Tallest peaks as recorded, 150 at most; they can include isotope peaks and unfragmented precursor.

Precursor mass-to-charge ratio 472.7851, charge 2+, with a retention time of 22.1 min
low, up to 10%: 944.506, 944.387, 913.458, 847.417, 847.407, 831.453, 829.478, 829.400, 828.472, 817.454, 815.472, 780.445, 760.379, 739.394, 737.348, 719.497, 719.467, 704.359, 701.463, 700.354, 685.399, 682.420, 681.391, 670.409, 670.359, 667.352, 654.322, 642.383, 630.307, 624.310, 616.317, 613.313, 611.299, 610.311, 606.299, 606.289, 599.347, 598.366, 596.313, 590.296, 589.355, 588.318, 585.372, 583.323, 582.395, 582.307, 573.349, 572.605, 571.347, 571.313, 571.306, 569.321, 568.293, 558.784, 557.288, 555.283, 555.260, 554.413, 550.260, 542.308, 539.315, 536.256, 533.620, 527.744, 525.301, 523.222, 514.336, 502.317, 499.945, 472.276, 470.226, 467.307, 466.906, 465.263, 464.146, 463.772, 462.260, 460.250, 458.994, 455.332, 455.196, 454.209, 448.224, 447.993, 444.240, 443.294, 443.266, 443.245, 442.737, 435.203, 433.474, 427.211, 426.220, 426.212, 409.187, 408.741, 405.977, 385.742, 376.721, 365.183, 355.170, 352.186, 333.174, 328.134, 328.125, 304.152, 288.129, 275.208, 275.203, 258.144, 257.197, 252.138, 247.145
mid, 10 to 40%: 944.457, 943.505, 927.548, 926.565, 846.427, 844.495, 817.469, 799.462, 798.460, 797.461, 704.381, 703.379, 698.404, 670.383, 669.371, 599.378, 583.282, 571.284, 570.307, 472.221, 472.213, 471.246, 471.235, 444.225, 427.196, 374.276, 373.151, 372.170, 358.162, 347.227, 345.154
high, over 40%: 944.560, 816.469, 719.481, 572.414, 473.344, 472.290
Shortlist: {"[Gln->pyro-Glu]-QNFVVVKK": "95%"}
Mods: cyclisation to pyroglutamate on the N-terminus
Formula: C45H73N11O11
Monoisotopic mass: 943.5491 Da
Precursor error: +6.9 ppm
Explained intensity: 21%
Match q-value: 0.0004
Organism: Chryseobacterium nematophagum
Fragment ions:
y2-H2O	257.197
y2	275.208
a3	345.154
b3	373.151
y3	374.276
b4-H2O	454.209
b4-NH3	455.196
y4-H2O	455.332
precursor-H2O²⁺	463.772
b5	571.284
y5	572.414
b6	670.359
y6	719.481
b7-H2O	780.445
precursor	944.560

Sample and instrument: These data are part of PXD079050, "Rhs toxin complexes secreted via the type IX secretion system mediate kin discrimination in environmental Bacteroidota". Sample species: Chryseobacterium nematophagum. Conditions of this sample: material: culture supernatant (secreted proteins); time: overnight culture; extract: TCA precipitation. Digestion enzyme: trypsin. Data were collected on timsTOF HT.